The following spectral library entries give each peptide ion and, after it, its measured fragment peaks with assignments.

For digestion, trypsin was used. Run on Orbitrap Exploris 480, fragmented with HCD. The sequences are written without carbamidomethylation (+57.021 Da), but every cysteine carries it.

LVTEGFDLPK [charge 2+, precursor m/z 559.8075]
102.055 4 imm E
110.071 3
120.081 10 imm F
129.102 10 y1-H2O
130.086 4 y1-NH3
136.075 4
141.066 6
147.113 8 y1
159.076 8 int. EG-CO
169.134 5
173.129 6 int. VT-CO
175.119 7
181.096 4
183.112 5 int. VT-H2O
183.148 6 int. LP-CO
185.164 100 a2
187.071 7 int. EG
199.180 4
200.139 6
201.123 12 int. VT
203.102 8 int. TE-CO
208.107 5
209.091 5
211.144 4 int. LP
213.159 37 b2
226.155 5 y2-H2O
227.175 3
228.135 4
229.118 10
231.097 9 int. TE
244.165 29 y2
260.196 3
288.120 4 int. TEG
290.172 4
314.206 4 b3
343.160 10
357.248 9 y3
419.239 26
472.273 3 y4
534.266 11
550.215 4
550.796 3
579.336 10
645.281 7
650.373 3
658.385 3
663.305 25
676.365 27 y6
696.365 3
721.417 5
776.396 8
787.395 4 y7-H2O
792.448 3
805.408 16 y7
857.441 4 b8-H2O
873.408 3
890.434 12
892.483 11
906.455 90 y8
916.436 3
988.445 3
1005.491 17
1016.438 4
1079.572 4
Reliability: 0.99

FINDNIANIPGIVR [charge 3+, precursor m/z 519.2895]
110.071 2
120.081 16 imm F
129.102 6
136.076 5
143.118 4 int. GI-CO
147.113 3
149.045 14
155.081 3 int. PG
166.087 3
167.055 18
171.113 5 int. GI
173.129 3
175.119 11 y1
185.129 8 int. IA
186.088 5 int. AN
187.144 3
197.129 2
199.180 4
200.139 3 int. IN-CO
201.124 2
221.084 3
223.064 3
227.175 5
228.134 2 int. IN
230.077 4 int. ND
233.164 10 a2
237.122 4
239.095 7
261.160 3 b2
268.165 3 int. IPG
271.176 20 y5++
281.050 17
284.196 17
299.061 65
327.239 3
341.020 2
344.119 4 int. NDN
344.976 10
355.235 7
359.028 11
375.202 2 b3
387.272 2 y3
415.036 25
444.293 12 y4
457.202 4 int. INDN
524.317 4 y5-NH3
541.345 100 y5
587.243 3 b5-NH3
604.271 10 b5
654.430 3 y6
675.321 2
689.365 2 a6
700.335 4 b6-NH3
712.439 4
717.355 10 b6
768.472 13 y7
771.371 3 b7-NH3
772.348 2
788.397 3 b7
789.383 2
839.509 5 y8
885.410 5 b8-NH3
902.447 7
903.435 2
Reliability: 0.99

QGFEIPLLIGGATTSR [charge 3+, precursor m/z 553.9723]
101.071 4 a1
120.081 4 imm F
136.076 33
143.118 3 int. IG-CO
169.133 11
171.113 6 int. IG
175.119 4 y1
183.149 4 int. IP-CO
186.088 4 b2
187.144 39
197.128 11
199.180 6
204.135 3
211.144 5 int. IP
215.138 24
228.134 5 int. IGG
249.160 5
254.150 7
268.165 3
272.160 8
291.165 12
299.171 5 int. IGGA
314.206 4
324.227 3 int. IPL
363.199 5 y3
367.233 4
385.244 4
404.249 6
445.174 7 b4-NH3
447.221 3 y4-NH3
450.274 4
452.287 4
462.202 5 b4
464.243 9 y4
468.281 8
475.283 7
482.299 3
486.291 5
531.300 3
535.285 5 y5
547.290 4 a5
557.271 4 b5-H2O
558.262 5 b5-NH3
563.352 4
575.281 17 b5
581.364 14
589.329 23
592.304 28 y6
599.376 9
649.325 100 y7
672.331 8 b6
702.411 18
757.427 3 y15-H2O++
762.407 32 y8
767.411 4 b7-H2O
785.419 32 b7
865.476 30
875.494 9 y9
880.491 5 b8-H2O
881.480 3 b8-NH3
898.502 21 b8
911.540 3
964.548 5
1061.597 19
Reliability: 0.99

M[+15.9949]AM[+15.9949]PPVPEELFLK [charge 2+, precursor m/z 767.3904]
101.071 13
104.052 25 imm M
120.081 32 imm F
129.102 40 y1-H2O
130.086 16 y1-NH3
133.043 10
136.075 22
147.113 31 y1
155.081 20 b2-CH4SO
159.092 14
169.097 10
171.149 13
173.128 15
175.119 16
183.149 9
185.164 22
187.144 10
197.128 11
201.123 20
211.144 10
213.158 9
215.139 18
219.078 36 b2
226.119 17
244.166 14
260.104 14
268.166 13
272.168 14
274.123 12
285.156 12
302.116 26 b3-CH4SO
318.144 12
366.114 58 b3
389.150 10
518.220 11
561.331 9
655.383 14
660.859 31
661.366 35
735.387 14 parent-CH4SO++
749.390 10
775.436 12
795.447 42
803.499 29
815.462 19
861.465 13
874.540 9
875.484 28 y7
958.462 11
964.435 11
968.553 15
974.548 18 y8
975.522 16
1003.568 14
1007.495 10
1039.520 14
1071.608 13 y9
1078.560 10
1166.626 9
1167.610 11
1168.660 100 y10
1223.659 14
1273.698 14
1320.719 14
Reliability: 0.99